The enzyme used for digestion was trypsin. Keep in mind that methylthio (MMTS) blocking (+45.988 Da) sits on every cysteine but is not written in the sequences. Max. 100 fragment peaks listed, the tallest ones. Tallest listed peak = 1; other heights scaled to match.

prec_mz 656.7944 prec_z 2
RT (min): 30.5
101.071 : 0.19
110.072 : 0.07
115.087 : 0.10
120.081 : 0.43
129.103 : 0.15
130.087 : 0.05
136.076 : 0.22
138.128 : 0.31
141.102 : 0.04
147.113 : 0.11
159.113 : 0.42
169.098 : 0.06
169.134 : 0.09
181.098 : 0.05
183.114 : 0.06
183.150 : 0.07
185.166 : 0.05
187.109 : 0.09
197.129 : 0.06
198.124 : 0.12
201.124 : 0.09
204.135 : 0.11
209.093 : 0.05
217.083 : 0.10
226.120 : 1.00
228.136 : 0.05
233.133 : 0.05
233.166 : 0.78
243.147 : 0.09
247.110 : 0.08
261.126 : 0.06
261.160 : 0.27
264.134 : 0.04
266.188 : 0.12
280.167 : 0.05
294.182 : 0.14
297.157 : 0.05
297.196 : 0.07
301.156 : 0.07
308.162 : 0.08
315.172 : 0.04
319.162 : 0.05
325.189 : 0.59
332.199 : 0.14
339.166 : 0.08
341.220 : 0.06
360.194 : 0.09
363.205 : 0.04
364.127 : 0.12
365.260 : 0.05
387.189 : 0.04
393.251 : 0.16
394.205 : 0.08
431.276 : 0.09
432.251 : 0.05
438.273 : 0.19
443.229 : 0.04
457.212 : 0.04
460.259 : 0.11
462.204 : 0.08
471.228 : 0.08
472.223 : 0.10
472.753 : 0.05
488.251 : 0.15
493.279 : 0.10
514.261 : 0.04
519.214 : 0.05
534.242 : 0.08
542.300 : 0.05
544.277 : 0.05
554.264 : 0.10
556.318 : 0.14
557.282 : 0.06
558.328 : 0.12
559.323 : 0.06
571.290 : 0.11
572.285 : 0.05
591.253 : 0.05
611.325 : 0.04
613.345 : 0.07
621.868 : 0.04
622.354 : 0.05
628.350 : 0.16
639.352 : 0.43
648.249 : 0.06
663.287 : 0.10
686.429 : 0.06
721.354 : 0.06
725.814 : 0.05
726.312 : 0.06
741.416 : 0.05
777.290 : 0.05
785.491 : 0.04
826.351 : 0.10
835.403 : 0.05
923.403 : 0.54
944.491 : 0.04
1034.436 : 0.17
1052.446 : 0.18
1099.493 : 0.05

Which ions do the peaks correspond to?
- 147.113: y1
- 534.242: y4
- 663.287: y5
- 826.351: y6
- 923.403: y7
- 462.204: y7++
- 1052.446: y8
- 261.160: b2
- 129.103: y1-H2O
- 130.087: y1-NH3
- 387.189: y3-H2O
- 1034.436: y8-H2O
- 243.147: b2-H2O
- 233.166: a2
- 519.214: internal-EPYE
- 648.249: internal-PYEEE
- 120.081: Imm-F
- 136.076: Imm-Y

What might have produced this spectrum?
FIEPYEEEEK
Conf.: 0.90

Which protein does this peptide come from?
Serine palmitoyltransferase 1 (LCB1, P25045), residues 481 to 490.